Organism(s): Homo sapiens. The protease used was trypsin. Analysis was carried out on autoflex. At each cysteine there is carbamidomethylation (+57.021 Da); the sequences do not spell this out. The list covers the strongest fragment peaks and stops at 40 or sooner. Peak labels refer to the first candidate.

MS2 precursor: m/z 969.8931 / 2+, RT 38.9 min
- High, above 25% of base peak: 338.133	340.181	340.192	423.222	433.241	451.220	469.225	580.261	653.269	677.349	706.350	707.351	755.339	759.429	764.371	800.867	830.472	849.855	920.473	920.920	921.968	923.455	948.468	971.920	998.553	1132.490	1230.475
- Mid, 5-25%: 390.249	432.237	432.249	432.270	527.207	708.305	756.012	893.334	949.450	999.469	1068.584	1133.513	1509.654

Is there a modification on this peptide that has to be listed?
Yes (cyclisation to pyroglutamate on the N-terminus and phosphorylation on S8).

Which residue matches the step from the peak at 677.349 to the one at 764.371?
The residue mass of serine (S) is 87.032, which matches the gap of 87.022.

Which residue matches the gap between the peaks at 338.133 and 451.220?
For a gap of 113.087, the match is leucine or isoleucine (L/I), with residue mass 113.084.

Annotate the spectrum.
y4 (432.249) | y7 (677.349) | y8 (764.371) | y10 (948.468) | y12 (1230.475) | y16^2+ (849.855) | b3 (338.133) | b4 (451.220) | b5 (580.261) | y12-98 (1132.490) | y16-98^2+ (800.867) | a4 (423.222) | prec-98^2+ (920.920)

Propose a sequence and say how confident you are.
[Gln->pyro-Glu]-QEPLEEDS[Phospho]PSSSSAGLDK (confidence 99%)

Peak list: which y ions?
y4, y7, y8, y10, y12 and y16.